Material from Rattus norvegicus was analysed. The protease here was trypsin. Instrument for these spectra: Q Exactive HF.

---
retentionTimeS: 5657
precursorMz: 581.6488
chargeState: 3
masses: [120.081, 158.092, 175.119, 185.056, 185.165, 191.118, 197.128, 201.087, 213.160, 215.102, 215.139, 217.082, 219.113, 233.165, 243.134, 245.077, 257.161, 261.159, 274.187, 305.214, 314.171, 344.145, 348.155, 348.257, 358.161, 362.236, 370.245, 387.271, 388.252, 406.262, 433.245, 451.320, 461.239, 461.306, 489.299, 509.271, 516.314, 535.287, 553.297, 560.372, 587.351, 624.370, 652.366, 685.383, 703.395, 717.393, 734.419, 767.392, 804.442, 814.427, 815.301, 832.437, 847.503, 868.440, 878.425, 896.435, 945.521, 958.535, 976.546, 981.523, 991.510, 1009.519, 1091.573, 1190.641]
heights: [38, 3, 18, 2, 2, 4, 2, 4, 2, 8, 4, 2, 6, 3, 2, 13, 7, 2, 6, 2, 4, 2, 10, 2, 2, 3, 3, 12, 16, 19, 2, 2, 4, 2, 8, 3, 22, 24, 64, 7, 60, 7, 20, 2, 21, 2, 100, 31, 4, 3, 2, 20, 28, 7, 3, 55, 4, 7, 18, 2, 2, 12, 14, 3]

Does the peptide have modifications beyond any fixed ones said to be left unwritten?
Yes, a TMTpro tag on the N-terminus and oxidation on M2.

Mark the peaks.
175.119 = y1+ | 274.187 = y2+ | 387.271 = y3+ | 516.314 = y4+ | 587.351 = y5+ | 734.419 = y6+ | 847.503 = y7+ | 976.546 = y8+ | 1091.573 = y9+ | 1190.641 = y10+ | 406.262 = b1+ | 553.297 = b2+ | 652.366 = b3+ | 767.392 = b4+ | 896.435 = b5+ | 1009.519 = b6+ | 158.092 = y1-NH3+ | 257.161 = y2-NH3+ | 370.245 = y3-NH3+ | 717.393 = y6-NH3+ | 958.535 = y8-H2O+ | 489.299 = b2-CH4SO+ | 535.287 = b2-H2O+ | 703.395 = b4-CH4SO+ | 832.437 = b5-CH4SO+ | 878.425 = b5-H2O+ | 945.521 = b6-CH4SO+ | 991.510 = b6-H2O+ | 624.370 = a3+ | 868.440 = a5+ | 981.523 = a6+ | 185.165 = internal IV-CO | 191.118 = internal FA-CO | 201.087 = internal AE | 213.160 = internal IV | 215.102 = internal VD | 215.139 = internal EL-CO | 217.082 = internal DE-CO | 219.113 = internal FA | 233.165 = internal LF-CO | 243.134 = internal EL | 245.077 = internal DE | 261.159 = internal LF | 314.171 = internal AEI | 344.145 = internal VDE | 348.155 = internal FAE | 358.161 = internal DEL | 461.239 = internal ELFA | 120.081 = F immonium | 305.214 = cleaved tag

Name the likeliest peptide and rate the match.
1) (+304.21)-TM(+15.99)VDELFAEIVR - very high

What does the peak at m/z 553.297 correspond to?
Ion b2+ is the peak at m/z 553.297: the first 2 residues (TM), charge 1+.

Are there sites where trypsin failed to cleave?
Count: 0.

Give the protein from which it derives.
Ras-related protein Rap-2 (Rap2a, A0ABK0M907), residues 151 to 162.